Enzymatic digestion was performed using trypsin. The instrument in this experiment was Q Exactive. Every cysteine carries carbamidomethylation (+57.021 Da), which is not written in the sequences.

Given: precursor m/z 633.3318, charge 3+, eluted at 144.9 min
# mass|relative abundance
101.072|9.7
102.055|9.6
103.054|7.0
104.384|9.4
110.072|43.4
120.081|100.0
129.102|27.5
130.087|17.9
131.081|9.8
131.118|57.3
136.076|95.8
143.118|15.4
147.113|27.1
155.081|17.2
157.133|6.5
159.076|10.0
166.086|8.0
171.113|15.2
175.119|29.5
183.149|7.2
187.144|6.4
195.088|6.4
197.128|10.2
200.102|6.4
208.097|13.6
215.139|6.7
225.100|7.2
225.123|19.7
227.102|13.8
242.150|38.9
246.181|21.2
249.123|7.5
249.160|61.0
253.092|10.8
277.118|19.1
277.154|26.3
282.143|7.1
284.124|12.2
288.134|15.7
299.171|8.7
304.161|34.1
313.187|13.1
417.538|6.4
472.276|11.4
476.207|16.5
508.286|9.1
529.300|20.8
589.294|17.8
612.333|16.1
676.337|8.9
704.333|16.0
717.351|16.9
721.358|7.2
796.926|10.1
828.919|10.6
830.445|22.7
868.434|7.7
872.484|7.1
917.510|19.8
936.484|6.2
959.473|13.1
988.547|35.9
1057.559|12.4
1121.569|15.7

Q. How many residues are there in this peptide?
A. It contains 17 residues.

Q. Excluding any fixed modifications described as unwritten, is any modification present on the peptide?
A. Affirmative: oxidation on M12.

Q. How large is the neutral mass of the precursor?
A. 1896.974 Da, found by subtracting 1.00728 from the m/z and multiplying the difference by 3.

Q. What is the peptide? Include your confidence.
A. IQAVLDHGQFIM(ox)GPEVK
Confidence: almost certain

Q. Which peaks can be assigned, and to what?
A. immonium F = 120.081; immonium H = 110.072; b2 = 242.150; y1-H2O = 129.102; y1 = 147.113; y2 = 246.181; y5 = 529.300; b2-NH3 = 225.123; y1-NH3 = 130.087; y6-CH4SO = 612.333; y10 = 1121.569; b3 = 313.187; int. GPE = 284.124; y4 = 472.276; y15++ = 828.919; y15-CH4SO++ = 796.926; immonium Q = 101.072; immonium E = 102.055; y6 = 676.337; int. QAV = 299.171; y8-CH4SO = 872.484; y8 = 936.484